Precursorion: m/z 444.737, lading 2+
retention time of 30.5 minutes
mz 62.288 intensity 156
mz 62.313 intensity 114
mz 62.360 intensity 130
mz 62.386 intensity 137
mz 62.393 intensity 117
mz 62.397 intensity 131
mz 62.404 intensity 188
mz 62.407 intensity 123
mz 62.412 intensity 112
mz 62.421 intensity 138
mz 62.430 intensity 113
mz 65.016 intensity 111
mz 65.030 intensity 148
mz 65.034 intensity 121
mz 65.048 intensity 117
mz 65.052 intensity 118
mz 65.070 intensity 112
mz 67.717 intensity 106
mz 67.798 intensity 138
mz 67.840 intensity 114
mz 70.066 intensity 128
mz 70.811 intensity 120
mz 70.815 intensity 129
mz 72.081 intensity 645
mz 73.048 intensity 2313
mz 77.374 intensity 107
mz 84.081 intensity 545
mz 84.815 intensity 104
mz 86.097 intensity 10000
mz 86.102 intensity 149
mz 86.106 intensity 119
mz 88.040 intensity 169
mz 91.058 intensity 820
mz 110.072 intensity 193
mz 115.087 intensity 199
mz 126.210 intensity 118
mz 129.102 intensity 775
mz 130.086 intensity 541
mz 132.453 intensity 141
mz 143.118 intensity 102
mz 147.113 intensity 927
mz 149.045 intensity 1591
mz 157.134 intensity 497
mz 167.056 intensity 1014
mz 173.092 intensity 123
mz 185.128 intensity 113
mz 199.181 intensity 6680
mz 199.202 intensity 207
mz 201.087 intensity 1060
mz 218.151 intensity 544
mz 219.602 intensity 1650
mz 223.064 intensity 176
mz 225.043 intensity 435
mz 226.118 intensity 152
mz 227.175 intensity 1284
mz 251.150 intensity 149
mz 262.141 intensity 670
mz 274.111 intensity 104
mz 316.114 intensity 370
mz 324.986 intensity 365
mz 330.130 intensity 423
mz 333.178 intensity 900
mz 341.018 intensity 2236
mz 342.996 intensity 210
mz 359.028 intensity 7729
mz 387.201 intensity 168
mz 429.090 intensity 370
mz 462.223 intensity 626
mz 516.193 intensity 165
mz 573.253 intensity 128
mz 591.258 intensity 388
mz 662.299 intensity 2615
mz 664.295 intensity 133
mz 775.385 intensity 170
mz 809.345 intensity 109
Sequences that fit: {"LIAEEADK": "99%"}
Mods: none
Formula: C38H65N9O15
Backbone bonds with an ion: 7 of 7
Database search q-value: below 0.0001
Neutral mass: 887.459 Da
Assigned peaks: 147.11 [y1+], 262.14 [y2+], 333.18 [y3+], 462.22 [y4+], 591.26 [y5+], 662.30 [y6+], 775.39 [y7+], 227.18 [b2+], 129.10 [y1-H2O+], 130.09 [y1-NH3+], 573.25 [y5-H2O+], 199.18 [a2+], 157.13 [int. IA-CO], 173.09 [int. AE-CO], 185.13 [int. IA], 201.09 [int. AE], 316.11 [int. EAD], 330.13 [int. AEE], 84.08 [immonium K-NH3], 86.10 [immonium L/I], 88.04 [immonium D]

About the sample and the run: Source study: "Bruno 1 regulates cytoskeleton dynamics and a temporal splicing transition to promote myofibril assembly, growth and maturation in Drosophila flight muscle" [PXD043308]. Source species: Drosophila melanogaster. Experimental condition: material: flight muscle. The digest was prepared with trypsin. Instrument: Q Exactive HF; fragmentation: HCD.